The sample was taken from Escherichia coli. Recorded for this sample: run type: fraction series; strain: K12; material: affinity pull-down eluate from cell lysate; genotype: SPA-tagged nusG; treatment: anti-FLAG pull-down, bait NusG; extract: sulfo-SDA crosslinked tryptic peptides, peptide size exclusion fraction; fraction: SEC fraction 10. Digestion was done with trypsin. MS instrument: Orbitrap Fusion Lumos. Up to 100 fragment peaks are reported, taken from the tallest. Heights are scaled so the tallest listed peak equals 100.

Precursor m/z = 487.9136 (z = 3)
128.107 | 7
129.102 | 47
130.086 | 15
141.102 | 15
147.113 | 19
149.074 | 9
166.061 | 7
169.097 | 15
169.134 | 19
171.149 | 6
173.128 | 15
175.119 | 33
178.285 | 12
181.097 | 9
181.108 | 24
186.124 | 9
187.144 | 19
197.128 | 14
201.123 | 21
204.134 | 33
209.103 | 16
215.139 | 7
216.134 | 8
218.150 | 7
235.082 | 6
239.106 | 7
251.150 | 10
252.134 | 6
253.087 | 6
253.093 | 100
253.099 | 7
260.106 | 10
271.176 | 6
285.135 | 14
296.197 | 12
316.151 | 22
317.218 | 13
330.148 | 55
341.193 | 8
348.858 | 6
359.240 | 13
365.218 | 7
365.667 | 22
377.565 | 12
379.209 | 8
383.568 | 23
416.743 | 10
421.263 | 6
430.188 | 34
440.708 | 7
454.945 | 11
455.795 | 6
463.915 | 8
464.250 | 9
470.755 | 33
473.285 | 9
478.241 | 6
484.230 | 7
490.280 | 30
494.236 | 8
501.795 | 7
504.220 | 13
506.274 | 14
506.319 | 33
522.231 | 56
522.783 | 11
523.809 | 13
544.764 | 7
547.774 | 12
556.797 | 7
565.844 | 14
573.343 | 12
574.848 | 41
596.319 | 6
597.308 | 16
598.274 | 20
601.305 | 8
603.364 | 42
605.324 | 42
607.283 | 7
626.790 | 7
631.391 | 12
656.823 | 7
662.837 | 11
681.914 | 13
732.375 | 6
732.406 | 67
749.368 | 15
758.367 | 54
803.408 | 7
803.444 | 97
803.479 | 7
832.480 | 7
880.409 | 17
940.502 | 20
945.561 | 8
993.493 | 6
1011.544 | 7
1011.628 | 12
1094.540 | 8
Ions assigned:
175.119  y1 +R
359.240  y3 +AL
490.280  y4 +M
603.364  y5 +I
732.406  y6 +E
803.444  y7 +A
940.502  y8 +H
470.755  y8^2
1011.544  y9 +A
506.274  y9^2
556.797  y10^2 +T
605.324  y11^2 +P
662.837  y12^2 +D
253.093  b2 +HD
522.231  b5 +PTA
330.148  b6^2 +H
365.667  b7^2 +A
430.188  b8^2 +E
271.176  y2-NH3
596.319  y11-H2O^2
235.082  b2-H2O
504.220  b5-H2O
494.236  a5
181.108  internal-AH-CO
209.103  internal-AH
478.241  internal-PTAHA
607.283  internal-PTAHAE
Suggested sequence: HDPTAHAEIMALR, probability 99%
Mods: none | Elemental formula: C62H100N20O19S | Calculated mass: 1460.7194 Da | Protein match: tRNA-specific adenosine deaminase (tadA, Q8XA44) | Precursor neutral mass: 1460.719 Da
Likely also present: APVVTIMGHVDHGK (3+, m/z 487.59): y1 147.113, b2 169.097, y2 204.134, y3 341.193, y7 749.368, y8 880.409, y9 993.493, y10 1094.540